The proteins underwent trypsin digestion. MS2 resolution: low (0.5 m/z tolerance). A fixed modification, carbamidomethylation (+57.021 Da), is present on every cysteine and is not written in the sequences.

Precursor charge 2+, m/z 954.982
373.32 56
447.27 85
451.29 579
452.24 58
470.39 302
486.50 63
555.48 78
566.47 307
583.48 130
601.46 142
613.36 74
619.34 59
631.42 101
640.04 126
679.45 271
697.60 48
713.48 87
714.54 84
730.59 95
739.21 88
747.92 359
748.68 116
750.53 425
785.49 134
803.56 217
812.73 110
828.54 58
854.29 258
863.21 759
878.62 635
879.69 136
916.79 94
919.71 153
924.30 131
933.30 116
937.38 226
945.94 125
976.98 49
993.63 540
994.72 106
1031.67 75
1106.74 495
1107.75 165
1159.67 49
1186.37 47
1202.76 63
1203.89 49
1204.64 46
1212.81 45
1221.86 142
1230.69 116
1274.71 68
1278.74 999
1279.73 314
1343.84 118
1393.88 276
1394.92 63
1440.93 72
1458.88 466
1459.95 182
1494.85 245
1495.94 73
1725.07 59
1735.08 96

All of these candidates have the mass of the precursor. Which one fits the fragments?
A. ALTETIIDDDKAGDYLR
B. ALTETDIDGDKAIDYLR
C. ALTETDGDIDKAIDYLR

Candidate C: ALTETDGDIDKAIDYLR.

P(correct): 99%
Assignments:
  1278.74 y11
  863.21 y15²⁺
  878.62 y7
  451.29 y3
  993.63 y8
  1106.74 y9
  1458.88 b14
  750.53 y6
  747.92 y13²⁺
  1279.73 y11 M+1
  566.47 y4
  1393.88 y12
  679.45 y5
  1494.85 y13
  803.56 b8 or y14-H2O²⁺
  1459.95 b14 M+1
  1107.75 y9 M+1
  919.71 y16²⁺
  1221.86 y10
  879.69 y7 M+1
  785.49 b8-H2O
  640.04 y11²⁺
  945.94 precursor-H2O²⁺
  1343.84 b13
  1230.69 b12
  812.73 y14²⁺
  994.72 y8 M+1
  631.42 b6
  1735.08 b16
  739.21 y13-H2O²⁺
  1031.67 b10
  613.36 b6-H2O
  1495.94 y13 M+1
  1440.93 b14-H2O
  1202.76 a12
  1394.92 y12 M+1
  1725.07 y15
  452.24 y3 M+1
  1159.67 b11
  697.60 y12²⁺
  1204.64 y10-NH3
  1212.81 b12-H2O